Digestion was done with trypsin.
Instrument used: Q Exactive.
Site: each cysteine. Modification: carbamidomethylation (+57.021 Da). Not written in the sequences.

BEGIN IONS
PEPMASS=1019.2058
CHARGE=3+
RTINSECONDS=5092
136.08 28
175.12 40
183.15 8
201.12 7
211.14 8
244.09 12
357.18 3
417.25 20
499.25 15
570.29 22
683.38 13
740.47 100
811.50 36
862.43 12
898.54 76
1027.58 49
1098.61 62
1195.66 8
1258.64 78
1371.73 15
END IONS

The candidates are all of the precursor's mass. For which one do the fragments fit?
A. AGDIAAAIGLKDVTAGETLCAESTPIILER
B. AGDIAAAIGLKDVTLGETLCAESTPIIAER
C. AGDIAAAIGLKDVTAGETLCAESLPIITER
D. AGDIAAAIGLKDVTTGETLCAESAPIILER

Selected: D, AGDIAAAIGLKDVTTGETLCAESAPIILER. Per candidate, the matched b and y ions number 9 for A, 7 for B, 7 for C and 15 for D.

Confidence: very strong, 99%
Fragment assignments: 175.12 -> y1 | 183.15 -> int. PI-CO | 201.12 -> int. VT | 211.14 -> int. PI | 244.09 -> b3 | 357.18 -> b4 | 417.25 -> y3 | 499.25 -> b6 | 570.29 -> b7 | 683.38 -> b8 | 740.47 -> y6 | 811.50 -> y7 | 898.54 -> y8 | 1027.58 -> y9 | 1098.61 -> y10 | 1195.66 -> b13 | 1258.64 -> y11 | 1371.73 -> y12